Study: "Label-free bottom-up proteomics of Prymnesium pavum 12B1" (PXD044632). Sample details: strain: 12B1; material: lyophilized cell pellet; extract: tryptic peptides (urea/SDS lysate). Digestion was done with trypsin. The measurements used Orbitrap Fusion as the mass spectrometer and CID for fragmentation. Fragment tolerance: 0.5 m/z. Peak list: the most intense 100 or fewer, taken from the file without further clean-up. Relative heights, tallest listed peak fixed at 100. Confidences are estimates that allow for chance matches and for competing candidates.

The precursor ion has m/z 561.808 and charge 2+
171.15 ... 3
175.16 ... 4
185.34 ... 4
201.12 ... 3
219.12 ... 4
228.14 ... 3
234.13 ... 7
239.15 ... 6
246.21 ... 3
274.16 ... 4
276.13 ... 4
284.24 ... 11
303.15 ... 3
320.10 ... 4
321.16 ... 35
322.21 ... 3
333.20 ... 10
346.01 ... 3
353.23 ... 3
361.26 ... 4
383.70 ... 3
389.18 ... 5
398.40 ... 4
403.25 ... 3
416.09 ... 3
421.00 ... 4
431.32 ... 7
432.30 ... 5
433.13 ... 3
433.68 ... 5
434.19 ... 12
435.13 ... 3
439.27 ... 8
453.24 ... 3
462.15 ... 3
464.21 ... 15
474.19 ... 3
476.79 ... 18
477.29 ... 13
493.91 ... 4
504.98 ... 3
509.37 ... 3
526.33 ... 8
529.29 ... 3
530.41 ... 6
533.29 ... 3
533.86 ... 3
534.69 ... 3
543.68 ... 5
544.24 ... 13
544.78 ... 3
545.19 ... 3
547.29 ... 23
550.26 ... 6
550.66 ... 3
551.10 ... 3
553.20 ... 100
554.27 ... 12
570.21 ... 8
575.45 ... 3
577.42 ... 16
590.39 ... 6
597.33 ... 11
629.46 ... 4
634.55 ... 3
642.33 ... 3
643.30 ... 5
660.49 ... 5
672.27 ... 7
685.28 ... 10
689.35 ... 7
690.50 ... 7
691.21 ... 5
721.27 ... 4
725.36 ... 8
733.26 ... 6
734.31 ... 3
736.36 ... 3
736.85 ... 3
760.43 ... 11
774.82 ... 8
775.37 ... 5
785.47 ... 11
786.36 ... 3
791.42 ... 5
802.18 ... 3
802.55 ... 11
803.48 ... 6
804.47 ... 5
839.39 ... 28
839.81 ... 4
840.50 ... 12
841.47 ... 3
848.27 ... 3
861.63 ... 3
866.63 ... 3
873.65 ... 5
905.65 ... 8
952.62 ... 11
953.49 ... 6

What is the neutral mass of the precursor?
It is 1121.601 Da, since (m/z − 1.00728) × 2 gives that value.

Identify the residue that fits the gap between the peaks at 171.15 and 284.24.
Measured gap 113.09 versus residue mass 113.08: a match to leucine or isoleucine (L/I).

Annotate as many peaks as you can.
* 234.13 = y2
* 321.16 = y3
* 434.19 = y4
* 597.33 = y5
* 725.36 = y6
* 839.39 = y7
* 952.62 = y8
* 476.79 = y8^2+
* 171.15 = b2
* 284.24 = b3
* 526.33 = b5
* 689.35 = b6
* 802.55 = b7
* 303.15 = y3-H2O
* 785.47 = b7-NH3
* 553.20 = prec-H2O^2+
* 435.13 = y4 iso1
* 786.36 = b7-NH3 iso1
* 803.48 = b7 iso1
* 953.49 = y8 iso1

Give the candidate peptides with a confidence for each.
1) GLLNQYLSSK (very high)

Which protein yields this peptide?
Dynein regulatory complex protein 1 (AB1Y20_023014, A0AB34JE87), residues 625 to 634.

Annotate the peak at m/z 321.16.
Ion: y3. m/z: 321.16. Corresponds to the last 3 residues (SSK), charge 1+.

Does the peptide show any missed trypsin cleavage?
It has none.